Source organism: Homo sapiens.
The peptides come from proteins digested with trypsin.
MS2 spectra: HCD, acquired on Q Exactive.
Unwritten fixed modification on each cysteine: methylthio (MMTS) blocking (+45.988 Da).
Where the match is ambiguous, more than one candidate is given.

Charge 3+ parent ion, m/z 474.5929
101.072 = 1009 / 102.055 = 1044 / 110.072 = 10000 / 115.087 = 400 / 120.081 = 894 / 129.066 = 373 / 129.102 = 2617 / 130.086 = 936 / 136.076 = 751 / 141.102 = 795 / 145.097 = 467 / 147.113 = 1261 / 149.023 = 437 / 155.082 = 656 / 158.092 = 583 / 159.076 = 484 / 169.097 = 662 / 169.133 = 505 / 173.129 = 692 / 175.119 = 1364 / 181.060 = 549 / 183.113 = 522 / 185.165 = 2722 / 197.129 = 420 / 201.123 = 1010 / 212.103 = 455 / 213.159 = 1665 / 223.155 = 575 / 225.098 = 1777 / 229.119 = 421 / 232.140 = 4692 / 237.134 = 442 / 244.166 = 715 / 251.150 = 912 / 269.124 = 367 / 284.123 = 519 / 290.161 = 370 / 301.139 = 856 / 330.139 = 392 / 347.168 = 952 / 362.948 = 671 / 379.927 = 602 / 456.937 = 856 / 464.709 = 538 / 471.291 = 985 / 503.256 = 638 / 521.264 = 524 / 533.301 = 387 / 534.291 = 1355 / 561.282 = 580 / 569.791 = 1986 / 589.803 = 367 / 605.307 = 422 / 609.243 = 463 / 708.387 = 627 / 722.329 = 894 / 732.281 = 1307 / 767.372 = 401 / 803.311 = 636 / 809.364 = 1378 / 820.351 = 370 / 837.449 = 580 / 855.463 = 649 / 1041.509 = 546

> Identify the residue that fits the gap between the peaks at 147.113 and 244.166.
Observed 97.053, residue mass 97.053, matched to proline (P).

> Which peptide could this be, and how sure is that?
VLAPGEFGNHRPK
Certainty: very strong

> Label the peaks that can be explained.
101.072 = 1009 unassigned / 102.055 = 1044 E immonium / 110.072 = 10000 H immonium / 115.087 = 400 unassigned / 120.081 = 894 F immonium / 129.066 = 373 unassigned / 129.102 = 2617 y1-H2O / 130.086 = 936 y1-NH3 / 136.076 = 751 unassigned / 141.102 = 795 unassigned / 145.097 = 467 unassigned / 147.113 = 1261 y1 / 149.023 = 437 unassigned / 155.082 = 656 unassigned / 158.092 = 583 unassigned / 159.076 = 484 unassigned / 169.097 = 662 unassigned / 169.133 = 505 unassigned / 173.129 = 692 unassigned / 175.119 = 1364 unassigned / 181.060 = 549 unassigned / 183.113 = 522 unassigned / 185.165 = 2722 a2 / 197.129 = 420 unassigned / 201.123 = 1010 unassigned / 212.103 = 455 unassigned / 213.159 = 1665 b2 / 223.155 = 575 unassigned / 225.098 = 1777 unassigned / 229.119 = 421 unassigned / 232.140 = 4692 unassigned / 237.134 = 442 unassigned / 244.166 = 715 y2 / 251.150 = 912 unassigned / 269.124 = 367 unassigned / 284.123 = 519 internal-PGE / 290.161 = 370 unassigned / 301.139 = 856 unassigned / 330.139 = 392 unassigned / 347.168 = 952 unassigned / 362.948 = 671 unassigned / 379.927 = 602 unassigned / 456.937 = 856 unassigned / 464.709 = 538 unassigned / 471.291 = 985 unassigned / 503.256 = 638 unassigned / 521.264 = 524 y9^2+ / 533.301 = 387 unassigned / 534.291 = 1355 unassigned / 561.282 = 580 y10-NH3^2+ / 569.791 = 1986 y10^2+ / 589.803 = 367 b11^2+ / 605.307 = 422 y11^2+ / 609.243 = 463 unassigned / 708.387 = 627 y6 / 722.329 = 894 unassigned / 732.281 = 1307 unassigned / 767.372 = 401 unassigned / 803.311 = 636 unassigned / 809.364 = 1378 unassigned / 820.351 = 370 unassigned / 837.449 = 580 unassigned / 855.463 = 649 y7 / 1041.509 = 546 y9

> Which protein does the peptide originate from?
BMP-2-inducible protein kinase (BMP2K, Q9NSY1), residues 398 to 410.

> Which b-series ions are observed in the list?
b2 and b11.

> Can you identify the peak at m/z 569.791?
The signal at m/z 569.791 corresponds to y10^2+, namely the last 10 residues (PGEFGNHRPK), charge 2+.

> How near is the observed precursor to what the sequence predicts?
Referenced to the computed m/z of 474.5931, the error is -0.5 ppm.